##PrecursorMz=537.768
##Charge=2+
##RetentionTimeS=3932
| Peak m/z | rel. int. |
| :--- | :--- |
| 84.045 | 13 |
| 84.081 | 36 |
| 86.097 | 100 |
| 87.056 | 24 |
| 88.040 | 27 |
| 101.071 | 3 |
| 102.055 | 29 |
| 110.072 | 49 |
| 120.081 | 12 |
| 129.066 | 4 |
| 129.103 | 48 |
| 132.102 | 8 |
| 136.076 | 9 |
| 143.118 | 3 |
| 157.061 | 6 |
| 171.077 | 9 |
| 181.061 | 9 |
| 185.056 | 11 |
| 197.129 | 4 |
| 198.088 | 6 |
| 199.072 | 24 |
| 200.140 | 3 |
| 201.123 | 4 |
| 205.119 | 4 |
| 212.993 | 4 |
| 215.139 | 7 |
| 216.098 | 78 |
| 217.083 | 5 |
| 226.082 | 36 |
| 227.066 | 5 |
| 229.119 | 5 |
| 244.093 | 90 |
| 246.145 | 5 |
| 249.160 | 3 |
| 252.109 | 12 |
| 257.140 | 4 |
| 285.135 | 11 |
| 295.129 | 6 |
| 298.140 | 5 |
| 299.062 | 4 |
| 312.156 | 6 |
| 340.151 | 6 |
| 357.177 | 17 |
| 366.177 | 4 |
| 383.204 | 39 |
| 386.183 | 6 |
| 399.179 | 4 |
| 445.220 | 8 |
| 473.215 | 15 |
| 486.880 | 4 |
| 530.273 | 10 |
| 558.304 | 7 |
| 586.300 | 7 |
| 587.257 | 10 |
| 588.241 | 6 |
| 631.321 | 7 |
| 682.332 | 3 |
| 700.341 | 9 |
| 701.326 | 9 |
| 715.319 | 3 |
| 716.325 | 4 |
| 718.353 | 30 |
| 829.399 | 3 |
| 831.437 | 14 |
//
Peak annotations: {"84.05": "immonium E-H2O", "86.10": "immonium L/I", "87.06": "a1+", "102.06": "immonium E", "110.07": "immonium H", "120.08": "immonium F", "132.10": "y1+", "201.12": "IS internal", "216.10": "a2+", "226.08": "b2-H2O+", "227.07": "b2-NH3+", "229.12": "y2-NH3+", "244.09": "b2+", "246.15": "y2+", "252.11": "HN internal", "257.14": "FH-CO internal", "285.14": "FH internal", "340.15": "b3-NH3+", "357.18": "b3+", "366.18": "y3-NH3+", "383.20": "y3+", "386.18": "TFH internal", "399.18": "FHN internal", "473.22": "STFH internal", "530.27": "y4+", "631.32": "y5+", "700.34": "y6-H2O+", "701.33": "y6-NH3+", "718.35": "y6+", "831.44": "y7+"}
Leading candidate: NEISTFHNL (0.99)
Modifications: none
Monoisotopic mass: 1073.5142 Da
Explained intensity: 68%
Cleavages seen: 7 of 8
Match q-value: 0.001
Order taken from the database: N1-E2

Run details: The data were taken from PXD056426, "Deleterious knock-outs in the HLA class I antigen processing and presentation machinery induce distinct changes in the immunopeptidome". The sample was prepared from Homo sapiens. Conditions of this sample: strain: HAP1; material: cultured cells; extract: HLA class I immunopeptides (W6/32 immunoprecipitation). The samples were not digested with a protease. Instrument: Q Exactive HF (fragmentation by HCD).